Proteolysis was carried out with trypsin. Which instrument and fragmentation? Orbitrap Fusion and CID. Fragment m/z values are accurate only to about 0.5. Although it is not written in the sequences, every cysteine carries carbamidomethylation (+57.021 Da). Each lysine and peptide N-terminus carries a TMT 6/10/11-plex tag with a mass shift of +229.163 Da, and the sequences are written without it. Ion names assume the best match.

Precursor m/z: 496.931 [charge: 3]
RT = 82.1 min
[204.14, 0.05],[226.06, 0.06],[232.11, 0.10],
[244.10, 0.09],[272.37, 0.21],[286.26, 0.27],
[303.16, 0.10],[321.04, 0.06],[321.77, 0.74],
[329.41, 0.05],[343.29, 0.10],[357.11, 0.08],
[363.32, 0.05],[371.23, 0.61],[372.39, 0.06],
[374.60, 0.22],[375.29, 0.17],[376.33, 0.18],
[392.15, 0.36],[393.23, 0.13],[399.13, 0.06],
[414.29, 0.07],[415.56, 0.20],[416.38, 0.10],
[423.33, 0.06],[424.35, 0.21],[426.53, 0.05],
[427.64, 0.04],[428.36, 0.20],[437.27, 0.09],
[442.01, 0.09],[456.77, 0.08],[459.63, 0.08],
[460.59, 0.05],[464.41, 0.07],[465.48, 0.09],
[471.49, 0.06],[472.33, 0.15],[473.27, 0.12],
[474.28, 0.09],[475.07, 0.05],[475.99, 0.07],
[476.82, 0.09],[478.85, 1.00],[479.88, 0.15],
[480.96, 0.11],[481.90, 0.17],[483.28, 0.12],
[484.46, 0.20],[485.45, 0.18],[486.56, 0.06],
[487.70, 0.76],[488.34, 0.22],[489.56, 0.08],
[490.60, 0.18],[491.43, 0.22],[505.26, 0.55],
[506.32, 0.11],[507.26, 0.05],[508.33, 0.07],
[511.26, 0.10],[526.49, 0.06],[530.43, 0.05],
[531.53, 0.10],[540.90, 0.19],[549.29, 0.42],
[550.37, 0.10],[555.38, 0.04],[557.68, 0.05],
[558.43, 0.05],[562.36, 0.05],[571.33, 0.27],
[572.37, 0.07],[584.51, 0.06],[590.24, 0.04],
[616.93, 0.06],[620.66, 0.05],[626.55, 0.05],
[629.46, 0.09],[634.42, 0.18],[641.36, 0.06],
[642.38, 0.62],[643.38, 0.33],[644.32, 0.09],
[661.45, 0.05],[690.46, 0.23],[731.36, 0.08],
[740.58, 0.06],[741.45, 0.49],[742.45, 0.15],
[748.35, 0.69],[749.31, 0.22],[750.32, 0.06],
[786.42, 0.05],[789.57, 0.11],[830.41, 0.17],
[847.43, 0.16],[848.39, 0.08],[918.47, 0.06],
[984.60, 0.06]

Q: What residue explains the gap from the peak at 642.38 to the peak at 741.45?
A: The distance between the peaks is 99.07, which fits the residue mass of valine (V), 99.07.

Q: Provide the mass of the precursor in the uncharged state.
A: 1487.771 Da [(m/z − 1.00728) × 3].

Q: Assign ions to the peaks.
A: 321.77 (b4^2); 748.35 (y6); 642.38 (b4); 371.23 (b5^2); 505.26 (y4); 741.45 (b5); 549.29 (b8^2); 392.15 (y3); 643.38 (b4 isotope); 571.33 (b3); 749.31 (y6 isotope); 374.60 (y6^2); 424.35 (y7^2); 428.36 (b6^2); 634.42 (y5); 830.41 (y7-NH3); 847.43 (y7); 742.45 (b5 isotope); 472.33 (b2); 393.23 (y3 isotope); 506.32 (y4 isotope); 232.11 (y2); 629.46 (b9^2); 731.36 (y6-NH3); 848.39 (y7 isotope); 572.37 (b3 isotope); 984.60 (b7); 918.47 (y8)

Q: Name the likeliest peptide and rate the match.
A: QNVAVNELCGR
Certainty: high
Close rivals: none found

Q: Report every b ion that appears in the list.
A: b2, b3, b4, b5, b6, b7, b8 and b9.

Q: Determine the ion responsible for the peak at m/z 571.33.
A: The annotation at m/z 571.33 is b3, which stands for the first 3 residues (QNV), charge 1+.

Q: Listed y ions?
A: y2, y3, y4, y5, y6, y7 and y8.

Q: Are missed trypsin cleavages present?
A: No site was missed.